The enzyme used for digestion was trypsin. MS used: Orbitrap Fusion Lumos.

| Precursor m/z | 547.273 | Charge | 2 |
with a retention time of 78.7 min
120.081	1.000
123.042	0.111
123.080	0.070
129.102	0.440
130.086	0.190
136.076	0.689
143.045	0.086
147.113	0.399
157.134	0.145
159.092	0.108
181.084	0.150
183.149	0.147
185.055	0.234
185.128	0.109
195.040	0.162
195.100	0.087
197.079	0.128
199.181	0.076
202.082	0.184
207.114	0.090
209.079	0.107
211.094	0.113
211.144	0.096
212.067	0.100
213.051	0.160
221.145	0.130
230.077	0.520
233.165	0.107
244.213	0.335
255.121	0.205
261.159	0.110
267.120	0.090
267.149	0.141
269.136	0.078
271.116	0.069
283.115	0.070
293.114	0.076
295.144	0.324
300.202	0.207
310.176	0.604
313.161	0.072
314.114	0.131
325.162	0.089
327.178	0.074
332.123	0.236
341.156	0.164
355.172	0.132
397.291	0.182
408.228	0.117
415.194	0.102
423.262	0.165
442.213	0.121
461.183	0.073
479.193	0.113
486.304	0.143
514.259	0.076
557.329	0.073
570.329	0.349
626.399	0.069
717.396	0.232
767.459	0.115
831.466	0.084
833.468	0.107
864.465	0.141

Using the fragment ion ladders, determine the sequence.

The neutral mass calculated from the precursor m/z 547.273 and charge 2+ is 1092.531 Da.

y ladder, starting at 19.018 for water plus a proton, read from the C-terminus:
y1 147.113: +128.095 = K
y2 310.176: +163.063 = Y
y3 423.262: +113.086 = L/I
y4 570.329: +147.067 = F
y5 717.396: +147.067 = F
y6 864.465: +147.069 = F
Gap from the last y ion to MH+: 229.07 = a mass that would fit D + N

Partial sequence: {229.07}FFFLYK. Leu and Ile weigh the same, so both are written L.

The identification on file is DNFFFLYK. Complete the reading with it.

229.07 = DN (calculated 229.070)
Peptide mass: 1092.528 Da (calculated).

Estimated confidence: 99%
Peak identities: 120.081 = imm. F | 129.102 = y(1)-H2O | 130.086 = y(1)-NH3 | 136.076 = imm. Y | 147.113 = y(1) | 202.082 = a(2) | 212.067 = b(2)-H2O | 213.051 = b(2)-NH3 | 230.077 = b(2) | 233.165 = internal FL-CO | 261.159 = internal FL | 267.149 = internal FF-CO | 295.144 = internal FF | 310.176 = y(2) | 408.228 = internal FFL | 423.262 = y(3) | 442.213 = internal FFF | 570.329 = y(4) | 717.396 = y(5) | 864.465 = y(6)